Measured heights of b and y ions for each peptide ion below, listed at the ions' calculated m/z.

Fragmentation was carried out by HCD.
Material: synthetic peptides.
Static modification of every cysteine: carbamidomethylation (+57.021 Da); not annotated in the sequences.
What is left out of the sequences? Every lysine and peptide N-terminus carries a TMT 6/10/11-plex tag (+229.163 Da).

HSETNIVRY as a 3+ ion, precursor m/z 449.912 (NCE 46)
182.081;3 y1
184.118;46 b1++
219.129;2 y3++
227.634;17 b2++
292.156;4 b3++
338.182;20 y2
367.229;100 b1
437.251;34 y3
454.261;31 b2
550.335;17 y4
583.304;17 b3
664.378;12 y5
684.351;3 b4
765.425;5 y6
798.394;4 b5

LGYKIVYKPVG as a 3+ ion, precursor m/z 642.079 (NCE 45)
175.108;15 y2
272.160;65 y3
343.254;97 b1
400.276;64 b2
460.802;100 b4++
517.344;65 b5++
563.339;43 b3
566.878;66 b6++
629.418;46 y4
648.410;29 b7++
681.450;41 y8++
791.492;19 y10++
792.482;25 y5
875.565;18 b9++
891.550;16 y6
920.597;39 b4
1004.634;7 y7
1033.681;21 b5
1132.749;12 b6
1295.813;8 b7

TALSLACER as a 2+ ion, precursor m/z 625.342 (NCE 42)
175.119;100 y1
304.162;14 y2
331.218;42 b1
402.255;45 b2
464.192;8 y3
515.339;45 b3
535.229;14 y4
602.371;85 b4
648.313;9 y5
715.455;39 b5
735.345;21 y6
786.492;31 b6
848.429;15 y7
919.467;24 y8
946.523;5 b7

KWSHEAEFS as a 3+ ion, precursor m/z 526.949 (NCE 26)
106.050;6 y1
253.118;22 y2
430.773;2 b3++
499.303;21 b4++
563.824;26 b5++
599.343;27 b6++
663.864;100 b7++
737.398;6 b8++

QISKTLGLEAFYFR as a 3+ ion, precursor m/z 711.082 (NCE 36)
120.081;45 immonium F
175.119;80 y1
322.187;10 y2
358.229;72 b1
458.305;24 b4++
471.313;26 b2
485.251;9 y3
508.829;37 b5++
558.345;10 b3
565.371;39 b6++
593.882;43 b7++
632.319;8 y4
650.424;31 b8++
703.356;44 y5
714.945;83 b9++
750.464;100 b10++
787.451;9 y11++
823.998;60 b11++
830.967;30 y12++
832.399;14 y6
887.509;42 y13++
905.529;18 b12++
915.603;2 b4
945.483;9 y7
979.064;22 b13++
1002.504;42 y8
1016.650;1 b5
1115.588;17 y9
1186.756;1 b7
1216.636;18 y10
1660.926;1 y12
1774.010;1 y13

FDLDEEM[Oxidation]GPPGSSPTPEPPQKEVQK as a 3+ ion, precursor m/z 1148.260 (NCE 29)
376.276;8 y1
377.239;3 b1
492.266;12 b2
504.334;6 y2
545.355;2 y5++
603.403;4 y3
605.350;5 b3
609.385;2 y6++
657.911;5 y7++
706.437;100 y8++
720.377;22 b4
732.445;4 y4
819.485;35 y10++
849.419;10 b5
870.009;2 y11++
918.535;20 y12++
962.051;9 y13++
978.462;18 b6
1005.567;3 y14++
1034.078;1 y15++
1082.604;4 y16++
1089.703;4 y5
1125.497;12 b7
1131.131;15 y17++
1159.641;8 y18++
1182.519;19 b8
1217.762;1 y6
1233.159;1 y19++
1279.571;2 b9
1297.680;1 y20++
1314.815;7 y7
1362.202;2 y21++
1411.867;28 y8
1420.689;1 b22++
1433.646;3 b11
1476.257;1 y23++
1520.678;4 b12
1534.252;2 b24++
1540.910;2 y9
1607.710;6 b13
1637.963;13 y10
1739.010;1 y11
1805.810;3 b15
1836.063;5 y12

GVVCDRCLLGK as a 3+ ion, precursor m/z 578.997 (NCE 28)
287.192;7 b1
376.276;18 y1
386.260;15 b2
433.297;71 y2
458.747;36 b6++
485.328;22 b3
488.302;100 y6++
538.763;13 b7++
546.381;48 y3
595.305;7 b8++
645.359;6 b4
651.847;7 b9++
659.465;18 y4
675.365;11 y9++
680.357;5 b10++
724.899;8 y10++
760.386;39 b5
819.496;16 y5